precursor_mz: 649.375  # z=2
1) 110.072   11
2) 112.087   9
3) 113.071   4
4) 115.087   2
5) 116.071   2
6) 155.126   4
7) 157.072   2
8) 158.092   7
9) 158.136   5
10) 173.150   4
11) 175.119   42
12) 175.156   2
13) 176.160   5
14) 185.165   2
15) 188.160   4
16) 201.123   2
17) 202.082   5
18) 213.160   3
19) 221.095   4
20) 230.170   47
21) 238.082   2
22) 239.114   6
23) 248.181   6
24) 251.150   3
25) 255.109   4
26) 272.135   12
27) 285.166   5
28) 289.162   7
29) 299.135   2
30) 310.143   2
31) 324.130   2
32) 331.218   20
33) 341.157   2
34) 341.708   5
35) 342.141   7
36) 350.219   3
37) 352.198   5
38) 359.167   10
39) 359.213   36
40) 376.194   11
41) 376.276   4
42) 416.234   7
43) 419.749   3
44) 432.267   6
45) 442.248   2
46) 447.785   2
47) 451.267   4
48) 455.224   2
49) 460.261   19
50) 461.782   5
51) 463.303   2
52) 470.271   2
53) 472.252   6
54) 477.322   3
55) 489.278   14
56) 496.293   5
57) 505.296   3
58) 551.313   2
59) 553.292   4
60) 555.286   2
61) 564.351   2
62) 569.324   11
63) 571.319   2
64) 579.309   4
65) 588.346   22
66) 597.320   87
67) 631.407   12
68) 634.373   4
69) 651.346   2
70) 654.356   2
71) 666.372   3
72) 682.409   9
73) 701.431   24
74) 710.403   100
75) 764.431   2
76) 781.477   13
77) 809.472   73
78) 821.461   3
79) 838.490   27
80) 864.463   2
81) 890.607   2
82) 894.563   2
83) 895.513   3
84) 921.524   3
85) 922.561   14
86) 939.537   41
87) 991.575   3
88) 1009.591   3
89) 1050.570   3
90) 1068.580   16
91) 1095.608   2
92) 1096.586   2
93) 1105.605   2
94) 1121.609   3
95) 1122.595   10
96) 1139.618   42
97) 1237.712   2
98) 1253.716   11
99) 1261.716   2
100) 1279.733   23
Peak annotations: y1 = 175.12, y2 = 289.16, y3 = 376.19, y4 = 489.28, y5 = 588.35, y6 = 701.43, y7 = 838.49, y7 2+ = 419.75, y8 = 939.54, y8 2+ = 470.27, b1 = 359.21, b2 = 460.26, b3 = 597.32, b4 = 710.40, b5 = 809.47, b6 = 922.56, b6 2+ = 461.78, b7 = 1009.59, b7 2+ = 505.30, y1-NH3 = 158.09, y2-NH3 = 272.14, y3-NH3 = 359.17, y4-NH3 = 472.25, y5-NH3 = 571.32, y7-NH3 = 821.46, y8-H2O = 921.52, b2-H2O = 442.25, b3-H2O = 579.31, b7-H2O = 991.58, b7-H2O 2+ = 496.29, a1 = 331.22, a2 = 432.27, a3 = 569.32, a4 = 682.41, a5 = 781.48, a6 = 894.56, int(LV-CO) = 185.17, int(IS) = 201.12, int(SN) = 202.08, int(LV) = 213.16, int(TH) = 239.11, int(HL) = 251.15, int(HLV) = 350.22, int(THL) = 352.20, int(THLV) = 451.27, int(HLVI) = 463.30, Imm-H = 110.07, Imm-R-NH3 = 112.09, intact tag = 230.17
Shortlist:
#1 [TMT6plex]-ETHLVISNR, probability 0.99
Elemental formula: C53[13C]4H97N16[15N]O17; Cleavages seen: 8 of 8; Residues the ladder does not order: none

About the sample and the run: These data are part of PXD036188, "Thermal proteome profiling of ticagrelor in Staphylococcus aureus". In terms of species, the sample is from Staphylococcus aureus. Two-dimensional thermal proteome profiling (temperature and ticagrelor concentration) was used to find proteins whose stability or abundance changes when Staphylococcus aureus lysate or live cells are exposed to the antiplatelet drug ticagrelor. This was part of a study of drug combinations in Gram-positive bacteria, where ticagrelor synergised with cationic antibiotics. The digesting enzyme was trypsin. Instrument for these spectra: Q Exactive.